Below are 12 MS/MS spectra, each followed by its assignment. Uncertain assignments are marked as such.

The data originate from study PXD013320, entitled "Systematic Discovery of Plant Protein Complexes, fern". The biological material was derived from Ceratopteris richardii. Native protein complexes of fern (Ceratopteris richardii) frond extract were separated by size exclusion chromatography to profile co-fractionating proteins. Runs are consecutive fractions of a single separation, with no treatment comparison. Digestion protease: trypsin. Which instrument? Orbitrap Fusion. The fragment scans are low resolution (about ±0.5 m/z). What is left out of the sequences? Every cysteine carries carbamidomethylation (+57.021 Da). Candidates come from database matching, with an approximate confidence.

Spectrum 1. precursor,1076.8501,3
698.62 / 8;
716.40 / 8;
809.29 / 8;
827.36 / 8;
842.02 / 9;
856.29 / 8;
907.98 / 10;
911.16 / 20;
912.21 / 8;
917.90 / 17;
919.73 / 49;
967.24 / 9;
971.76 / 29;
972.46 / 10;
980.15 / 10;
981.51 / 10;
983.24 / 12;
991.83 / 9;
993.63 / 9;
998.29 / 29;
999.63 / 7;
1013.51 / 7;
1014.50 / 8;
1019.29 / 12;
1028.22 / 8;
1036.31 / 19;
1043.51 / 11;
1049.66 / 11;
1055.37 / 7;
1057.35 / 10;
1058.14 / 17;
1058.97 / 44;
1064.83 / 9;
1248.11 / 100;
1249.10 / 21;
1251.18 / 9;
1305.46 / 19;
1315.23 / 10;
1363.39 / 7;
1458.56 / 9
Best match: TASDENDPQLTDFIESEFLSQQVEDIKK as its M+2 isotope - 0.55 / something unlisted - 0.45
What each peak is:
- 1248.11: y21^2
- 1305.46: y22^2
- 1043.51: a10
- 1028.22: y17^2
- 716.40: b7-NH3

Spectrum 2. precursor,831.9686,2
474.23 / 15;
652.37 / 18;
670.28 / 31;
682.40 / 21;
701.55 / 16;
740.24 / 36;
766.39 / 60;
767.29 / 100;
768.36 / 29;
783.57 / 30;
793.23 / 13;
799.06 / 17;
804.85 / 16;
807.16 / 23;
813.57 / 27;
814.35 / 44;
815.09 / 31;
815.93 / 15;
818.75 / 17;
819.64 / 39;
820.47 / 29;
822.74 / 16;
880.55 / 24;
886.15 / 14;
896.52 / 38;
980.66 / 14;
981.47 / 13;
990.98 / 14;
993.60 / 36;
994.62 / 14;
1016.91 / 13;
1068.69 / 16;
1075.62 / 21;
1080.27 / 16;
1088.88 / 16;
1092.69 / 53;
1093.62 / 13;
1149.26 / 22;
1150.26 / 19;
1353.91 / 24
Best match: DLQTLVILN(+0.98)GTAIYK - 0.95
Mods: deamidation on N9; Order taken from the database: D1-L5, N9-G10, T11-I13, Y14-K15
What each peak is:
- 767.29: y7
- 1092.69: y10
- 896.52: b8
- 993.60: y9
- 670.28: b6
- 783.57: b7
- 768.36: y7+i
- 1353.91: b13
- 880.55: y8
- 1075.62: y10-NH3
- 652.37: y6 or b6-H2O
- 1068.69: b10
- 1093.62: y10+i

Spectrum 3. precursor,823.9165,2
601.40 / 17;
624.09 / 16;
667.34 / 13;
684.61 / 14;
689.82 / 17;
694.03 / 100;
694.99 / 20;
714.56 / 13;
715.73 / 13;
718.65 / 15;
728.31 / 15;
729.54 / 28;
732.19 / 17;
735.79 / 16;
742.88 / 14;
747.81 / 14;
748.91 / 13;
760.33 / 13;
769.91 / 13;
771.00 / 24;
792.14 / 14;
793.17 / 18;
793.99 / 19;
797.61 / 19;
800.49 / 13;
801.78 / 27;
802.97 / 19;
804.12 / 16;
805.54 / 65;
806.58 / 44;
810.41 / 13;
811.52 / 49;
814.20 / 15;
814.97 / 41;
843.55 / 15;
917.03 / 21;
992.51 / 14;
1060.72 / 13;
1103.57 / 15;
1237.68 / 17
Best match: SQAQEMQEIELALR as its M+1 isotope - 0.45 / something unlisted - 0.55
What each peak is:
- 601.40: y5
- 843.55: y7
- 714.56: y6

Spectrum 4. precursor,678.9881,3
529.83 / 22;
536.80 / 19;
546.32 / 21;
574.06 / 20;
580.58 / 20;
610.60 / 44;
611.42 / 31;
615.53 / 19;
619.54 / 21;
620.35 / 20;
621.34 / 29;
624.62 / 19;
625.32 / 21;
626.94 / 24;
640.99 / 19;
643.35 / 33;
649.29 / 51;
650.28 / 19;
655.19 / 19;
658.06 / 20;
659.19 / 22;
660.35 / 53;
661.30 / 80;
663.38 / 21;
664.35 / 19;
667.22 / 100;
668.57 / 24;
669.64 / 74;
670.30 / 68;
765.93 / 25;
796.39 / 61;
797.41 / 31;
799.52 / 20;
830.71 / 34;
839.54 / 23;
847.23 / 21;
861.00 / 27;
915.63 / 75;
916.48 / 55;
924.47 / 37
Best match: SVGIADDAFNTFFSETGAGK as its M+1 isotope - 0.85 / something unlisted - 0.15
Mods: none; Order taken from the database: S1-V2, G3-I4, A5-T11, S14-K20
What each peak is:
- 796.39: y8
- 649.29: y7
- 924.47: y18^2
- 797.41: y8+i
- 839.54: y16^2
- 546.32: b11^2
- 650.28: y7+i

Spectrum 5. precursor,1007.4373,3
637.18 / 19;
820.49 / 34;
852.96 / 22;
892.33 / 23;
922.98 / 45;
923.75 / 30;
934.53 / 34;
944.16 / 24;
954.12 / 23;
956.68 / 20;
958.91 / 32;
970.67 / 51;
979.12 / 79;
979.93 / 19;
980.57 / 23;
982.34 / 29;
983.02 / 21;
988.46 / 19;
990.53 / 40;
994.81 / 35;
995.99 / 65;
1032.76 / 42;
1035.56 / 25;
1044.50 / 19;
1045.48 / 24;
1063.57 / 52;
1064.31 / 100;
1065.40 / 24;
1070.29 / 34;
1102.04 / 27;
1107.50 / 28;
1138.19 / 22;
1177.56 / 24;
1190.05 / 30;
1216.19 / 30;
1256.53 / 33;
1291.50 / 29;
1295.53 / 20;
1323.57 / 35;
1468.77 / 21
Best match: KIDLATGQEGGDDGDEQN(+0.98)IENSEDGQER - 0.45 / KIDLATGQEGGDDGDEQNIENSEDGQER as its M+1 isotope - 0.20 / KIDLATGQEGGDDGDEQNIEN(+0.98)SEDGQER - 0.10 / KIDLATGQEGGDDGDEQ(+0.98)NIENSEDGQER - 0.05 / something unlisted - 0.20
What each peak is for the leading candidate:
- 1063.57: y9
- 970.67: b19-H2O^2
- 922.98: b18^2
- 1032.76: y19^2
- 934.53: y8
- 820.49: y7
- 1190.05: y22^2
- 1045.48: y9-H2O
- 1295.53: b25^2
- 956.68: b9

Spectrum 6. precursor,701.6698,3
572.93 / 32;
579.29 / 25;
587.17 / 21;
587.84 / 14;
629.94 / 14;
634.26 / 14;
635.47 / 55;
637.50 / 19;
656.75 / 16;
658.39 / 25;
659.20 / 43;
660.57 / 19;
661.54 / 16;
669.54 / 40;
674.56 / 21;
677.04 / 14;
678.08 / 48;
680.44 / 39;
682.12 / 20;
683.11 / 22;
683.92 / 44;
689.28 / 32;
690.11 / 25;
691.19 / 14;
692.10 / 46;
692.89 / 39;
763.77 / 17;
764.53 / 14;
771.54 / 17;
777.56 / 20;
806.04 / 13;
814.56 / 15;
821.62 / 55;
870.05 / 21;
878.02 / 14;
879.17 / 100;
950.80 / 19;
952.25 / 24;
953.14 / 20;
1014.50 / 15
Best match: AGAM(+15.99)DN(+0.98)GDGIAVGWLGHAVFK - 0.90
Mods: oxidation on M4 and deamidation on N6; Order taken from the database: A1-G2, G9-V12, G13-W14, G16-K21
What each peak is:
- 879.17: y17^2
- 635.47: y18^3
- 821.62: y16^2
- 678.08: y13^2
- 659.20: y19^3
- 658.39: y6
- 763.77: y15^2
- 771.54: y7
- 1014.50: y9
- 634.26: b7

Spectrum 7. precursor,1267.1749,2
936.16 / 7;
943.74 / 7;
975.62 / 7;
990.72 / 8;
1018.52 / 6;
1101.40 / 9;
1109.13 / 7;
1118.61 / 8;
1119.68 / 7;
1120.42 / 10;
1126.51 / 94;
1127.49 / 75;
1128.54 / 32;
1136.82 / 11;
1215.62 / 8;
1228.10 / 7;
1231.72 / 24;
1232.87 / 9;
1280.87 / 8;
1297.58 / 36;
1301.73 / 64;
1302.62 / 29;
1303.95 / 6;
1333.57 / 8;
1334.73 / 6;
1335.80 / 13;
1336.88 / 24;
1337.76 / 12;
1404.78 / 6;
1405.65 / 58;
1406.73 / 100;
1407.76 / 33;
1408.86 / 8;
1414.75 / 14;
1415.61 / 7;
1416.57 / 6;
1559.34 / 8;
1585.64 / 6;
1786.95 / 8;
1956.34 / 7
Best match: FLPIYLSNGILPNDPFEVLDQK as its M+1 isotope - 0.60 / something unlisted - 0.40
What each peak is:
- 1301.73: y11
- 1302.62: y11+i
- 1231.72: b11
- 1414.75: y12
- 1136.82: y20^2
- 1101.40: b10-NH3
- 1232.87: b11+i
- 1118.61: b10
- 975.62: y8
- 1415.61: y12+i

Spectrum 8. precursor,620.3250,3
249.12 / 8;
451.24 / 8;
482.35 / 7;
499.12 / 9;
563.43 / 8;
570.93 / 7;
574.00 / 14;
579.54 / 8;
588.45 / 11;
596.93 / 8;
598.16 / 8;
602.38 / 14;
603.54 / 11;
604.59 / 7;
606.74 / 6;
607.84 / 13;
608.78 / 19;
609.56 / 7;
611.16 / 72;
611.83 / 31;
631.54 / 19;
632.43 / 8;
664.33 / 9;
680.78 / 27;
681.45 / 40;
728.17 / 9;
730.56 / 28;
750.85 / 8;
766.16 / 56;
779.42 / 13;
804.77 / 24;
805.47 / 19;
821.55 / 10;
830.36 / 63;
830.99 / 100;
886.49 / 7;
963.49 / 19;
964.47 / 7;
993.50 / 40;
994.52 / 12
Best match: AQEAVVN(+0.98)GRPFSENLVK - 0.95
Mods: deamidation on N7; Order taken from the database: G8-S12, E13-N14, L15-K17
What each peak is:
- 830.36: y15^2
- 766.16: y14^2
- 730.56: y13^2
- 680.78: y12^2
- 631.54: y11^2
- 574.00: y10^2
- 602.38: y5
- 821.55: y15-H2O^2
- 499.12: b5
- 598.16: b6
- 596.93: y16^3
- 750.85: b14^2
- 482.35: b5-NH3

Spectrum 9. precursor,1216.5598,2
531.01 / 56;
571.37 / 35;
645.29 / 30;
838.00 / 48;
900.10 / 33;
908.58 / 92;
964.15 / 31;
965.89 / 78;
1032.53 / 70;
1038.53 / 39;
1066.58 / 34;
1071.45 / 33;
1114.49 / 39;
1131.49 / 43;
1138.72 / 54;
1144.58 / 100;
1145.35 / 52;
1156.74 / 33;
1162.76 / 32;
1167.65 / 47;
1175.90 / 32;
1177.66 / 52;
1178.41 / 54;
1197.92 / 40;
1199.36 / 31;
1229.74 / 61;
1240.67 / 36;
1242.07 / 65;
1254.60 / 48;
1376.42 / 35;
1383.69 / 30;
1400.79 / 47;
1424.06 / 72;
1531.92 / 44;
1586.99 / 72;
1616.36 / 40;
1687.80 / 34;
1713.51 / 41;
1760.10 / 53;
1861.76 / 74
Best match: ATEAEN(+0.98)GATADQKPTEMDVDLPK - 0.85 / something unlisted - 0.15
Mods: deamidation on N6; Order taken from the database: A1-N6, G7-A8, A10-D11, Q12-K13, P14-D18, V19-D20, L21-K23
What each peak is:
- 1144.58: y10
- 908.58: y17^2
- 1861.76: b18
- 1586.99: y14
- 1032.53: b11
- 1400.79: y12
- 1038.53: b20^2
- 571.37: y5
- 1687.80: y15

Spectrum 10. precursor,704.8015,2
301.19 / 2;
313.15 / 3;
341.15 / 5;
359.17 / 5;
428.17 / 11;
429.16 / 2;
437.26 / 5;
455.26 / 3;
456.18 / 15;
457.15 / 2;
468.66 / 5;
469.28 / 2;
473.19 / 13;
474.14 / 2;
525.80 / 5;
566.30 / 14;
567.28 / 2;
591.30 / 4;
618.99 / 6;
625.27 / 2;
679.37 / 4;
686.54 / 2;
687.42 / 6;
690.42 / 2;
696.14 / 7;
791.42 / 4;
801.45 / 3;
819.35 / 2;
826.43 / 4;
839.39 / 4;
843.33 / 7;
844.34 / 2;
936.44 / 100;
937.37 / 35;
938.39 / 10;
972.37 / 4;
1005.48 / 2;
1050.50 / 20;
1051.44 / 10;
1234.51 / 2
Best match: N(+0.98)GWNPCIEFDR - 0.98
Mods: deamidation on N1; Order taken from the database: N1-G2, F9-D10
What each peak is:
- 936.44: y7
- 937.37: y7+i
- 1050.50: y8
- 456.18: b4-NH3
- 566.30: y4
- 473.19: b4
- 1051.44: y8+i
- 843.33: b7
- 618.99: y9^2
- 341.15: b3-H2O
- 525.80: y8^2
- 437.26: y3
- 468.66: y7^2
- 359.17: b3
- 972.37: b8
- 826.43: b7-NH3
- 679.37: y5
- 839.39: y6
- 455.26: b4-H2O
- 567.28: y4+i
- 844.34: b7+i
- 457.15: b4-NH3+i
- 474.14: b4+i
- 1234.51: b10

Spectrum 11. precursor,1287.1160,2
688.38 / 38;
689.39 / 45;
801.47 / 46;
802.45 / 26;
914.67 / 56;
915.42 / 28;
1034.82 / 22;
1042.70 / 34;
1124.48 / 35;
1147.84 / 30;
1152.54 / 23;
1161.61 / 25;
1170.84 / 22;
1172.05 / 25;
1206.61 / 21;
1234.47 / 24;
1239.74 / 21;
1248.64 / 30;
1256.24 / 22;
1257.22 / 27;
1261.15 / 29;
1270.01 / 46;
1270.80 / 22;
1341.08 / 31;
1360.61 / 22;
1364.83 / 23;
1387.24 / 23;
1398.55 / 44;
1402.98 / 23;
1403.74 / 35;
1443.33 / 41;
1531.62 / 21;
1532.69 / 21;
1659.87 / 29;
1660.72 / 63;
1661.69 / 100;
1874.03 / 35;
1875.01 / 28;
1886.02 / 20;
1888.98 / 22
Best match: NSAGQEIN(+0.98)VTCEVQQLLGNNEVR - 0.50 / NSAGQEINVTCEVQ(+0.98)QLLGNNEVR - 0.10 / N(+0.98)SAGQEINVTCEVQQLLGNNEVR - 0.05 / something unlisted - 0.35
Localization is not certain.
What each peak is for the leading candidate:
- 914.67: y8 or b9
- 801.47: y7
- 1270.01: y11
- 1398.55: y12
- 688.38: y6
- 1403.74: b13
- 1874.03: y16
- 1042.70: y9
- 1659.87: b15 or y14
- 1875.01: y16+i
- 802.45: y7+i
- 1170.84: y10
- 1531.62: b14
- 1532.69: b14+i
- 1886.02: b17

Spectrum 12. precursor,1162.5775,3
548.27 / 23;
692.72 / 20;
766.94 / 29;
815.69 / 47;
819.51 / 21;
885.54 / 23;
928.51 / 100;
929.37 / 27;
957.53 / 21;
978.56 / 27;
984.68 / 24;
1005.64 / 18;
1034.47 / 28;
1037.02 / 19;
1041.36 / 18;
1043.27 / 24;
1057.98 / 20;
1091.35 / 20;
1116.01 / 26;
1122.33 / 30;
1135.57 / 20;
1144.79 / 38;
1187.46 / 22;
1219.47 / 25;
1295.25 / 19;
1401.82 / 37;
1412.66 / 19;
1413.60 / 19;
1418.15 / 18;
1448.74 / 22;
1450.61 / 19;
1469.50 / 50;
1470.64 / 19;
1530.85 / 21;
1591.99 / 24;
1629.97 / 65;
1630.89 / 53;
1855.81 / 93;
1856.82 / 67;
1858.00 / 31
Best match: TLPVHSPATGEVLVEVPYM(+15.99)GEVETNSAINEASK as its M+1 isotope - 0.90
Mods: oxidation on M19; Order taken from the database: T1-V14, P17-M19, G20-E23, T24-N25, S26-A27, I28-K33
What each peak is:
- 928.51: y17^2
- 1855.81: y17
- 1856.82: y17+i
- 1629.97: b16
- 1630.89: b16+i
- 1469.50: b28^2 or y28^2
- 815.69: b16^2
- 1401.82: b14
- 1034.47: y10
- 548.27: y5 or b5
- 1448.74: y14
- 819.51: y8
- 1530.85: b15
- 1412.66: b27^2